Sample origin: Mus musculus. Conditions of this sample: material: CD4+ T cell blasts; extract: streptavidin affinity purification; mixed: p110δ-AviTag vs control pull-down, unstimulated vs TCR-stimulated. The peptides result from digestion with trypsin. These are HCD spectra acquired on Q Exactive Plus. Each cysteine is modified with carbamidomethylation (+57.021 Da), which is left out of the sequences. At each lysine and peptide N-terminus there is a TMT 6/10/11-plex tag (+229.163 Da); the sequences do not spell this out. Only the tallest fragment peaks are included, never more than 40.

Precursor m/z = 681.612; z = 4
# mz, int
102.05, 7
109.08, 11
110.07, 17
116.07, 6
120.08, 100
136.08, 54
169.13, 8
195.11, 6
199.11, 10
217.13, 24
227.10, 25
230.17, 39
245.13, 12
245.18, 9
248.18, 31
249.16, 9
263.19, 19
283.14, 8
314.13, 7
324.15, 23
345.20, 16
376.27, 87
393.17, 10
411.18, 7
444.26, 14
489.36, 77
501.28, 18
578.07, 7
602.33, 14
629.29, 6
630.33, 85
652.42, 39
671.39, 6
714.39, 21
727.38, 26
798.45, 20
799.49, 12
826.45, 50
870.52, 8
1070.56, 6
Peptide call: DVGEPVPFPEPPESFAFYIK (confidence 0.99)
Elemental formula: C126[13C]8H193N23[15N]2O35
Monoisotopic mass: 2722.4300 Da
Intensity explained: 86%
Bond coverage: 13 of 19
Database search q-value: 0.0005
Source protein: Leucine-rich PPR motif-containing protein, mitochondrial (Lrpprc, Q6PB66)
Protein positions: 1363-1382
Protein's organism: Mus musculus
Precursor neutral mass: 2722.419 Da
Order not shown by the fragments: P7-F8, P9-E10, P11-F15
Assigned peaks: y1 (376.27) | y2 (489.36) | y2^2 (245.18) | y3 (652.42) | y4 (799.49) | y5 (870.52) | y10^2 (714.39) | b1 (345.20) | b2 (444.26) | b3 (501.28) | b4 (630.33) | b5 (727.38) | b6 (826.45) | b8 (1070.56) | a4 (602.33) | a6 (798.45) | int(PP) (195.11) | int(EP-CO) (199.11) | int(PF-CO) (217.13) | int(EP) (227.10) | int(PF) (245.13) | int(PES) (314.13) | int(PEP) (324.15) | int(PPES) (411.18) | int(PPESFA) (629.29) | imm E (102.05) | imm F (120.08) | imm Y (136.08) | tag ion (230.17)